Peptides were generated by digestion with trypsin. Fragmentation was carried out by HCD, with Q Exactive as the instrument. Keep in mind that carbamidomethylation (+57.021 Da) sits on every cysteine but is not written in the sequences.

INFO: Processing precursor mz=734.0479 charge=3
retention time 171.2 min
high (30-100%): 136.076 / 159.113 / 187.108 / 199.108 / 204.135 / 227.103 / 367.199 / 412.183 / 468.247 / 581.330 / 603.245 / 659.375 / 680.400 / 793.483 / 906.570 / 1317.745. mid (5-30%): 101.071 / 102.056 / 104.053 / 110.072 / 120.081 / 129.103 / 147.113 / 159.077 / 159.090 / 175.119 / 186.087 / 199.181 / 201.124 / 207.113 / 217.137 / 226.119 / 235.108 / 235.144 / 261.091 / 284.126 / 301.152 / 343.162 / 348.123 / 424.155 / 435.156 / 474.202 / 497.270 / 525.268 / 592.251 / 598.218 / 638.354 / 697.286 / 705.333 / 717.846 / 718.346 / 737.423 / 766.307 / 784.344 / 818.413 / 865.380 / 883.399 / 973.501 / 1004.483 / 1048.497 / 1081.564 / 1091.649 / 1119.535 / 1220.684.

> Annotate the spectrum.
147.113 (y1+ +K) | 204.135 (y2+ +G) | 367.199 (y3+ +Y) | 468.247 (y4+ +T) | 581.330 (y5+ +I) | 680.400 (y6+ +V) | 793.483 (y7+ +L) | 906.570 (y8+ +I) | 1091.649 (y10+ +GQ) | 1220.684 (y11+ +E) | 1317.745 (y12+ +P) | 659.375 (y12++) | 187.108 (b2+ +SV) | 129.103 (y1-H2O+) | 343.162 (b4-H2O+) | 474.202 (b5-H2O+) | 603.245 (b6-H2O+) | 766.307 (b7-H2O+) | 865.380 (b8-H2O+) | 159.113 (a2+) | 186.087 (internal GQ) | 199.108 (internal PE-CO) | 227.103 (internal PE) | 261.091 (internal ME) | 284.126 (internal PEG) | 348.123 (internal SME) | 412.183 (internal PEGQ) | 424.155 (internal MEY) | 435.156 (internal SSME) | 525.268 (internal PEGQI) | 638.354 (internal PEGQIL) | 101.071 (imm(Q)) | 102.056 (imm(E)) | 104.053 (imm(M)) | 136.076 (imm(Y))

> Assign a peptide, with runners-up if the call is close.
1) SVSSMEYVPEGQILVITYGK 0.99

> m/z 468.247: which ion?
The peak at m/z 468.247 belongs to y4+, i.e. the last 4 residues (TYGK), charge 1+.

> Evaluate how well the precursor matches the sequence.
Calculated m/z: 734.0451; error: +3.9 ppm.